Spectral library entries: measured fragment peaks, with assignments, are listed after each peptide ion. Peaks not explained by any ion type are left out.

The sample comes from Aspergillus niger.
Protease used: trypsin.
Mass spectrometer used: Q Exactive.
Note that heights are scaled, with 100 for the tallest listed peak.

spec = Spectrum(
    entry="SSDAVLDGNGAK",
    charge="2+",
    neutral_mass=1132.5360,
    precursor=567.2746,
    peak_list={84.081: (69.0, "K-NH3 immonium"), 86.097: (100.0, "L/I immonium"), 129.102: (75.1, "y1-H2O+"), 147.076: (51.2, "a2+"), 157.060: (43.4, "b2-H2O+"), 175.071: (33.6, "b2+"), 272.087: (65.3, "b3-H2O+"), 275.170: (28.1, "y3+"), 290.097: (87.7, "b3+"), 361.133: (40.0, "b4+"), 446.234: (67.3, "y5+"), 561.261: (33.4, "y6+"), 674.344: (72.8, "y7+"), 773.411: (23.6, "y8+")}
)
Confidence: confident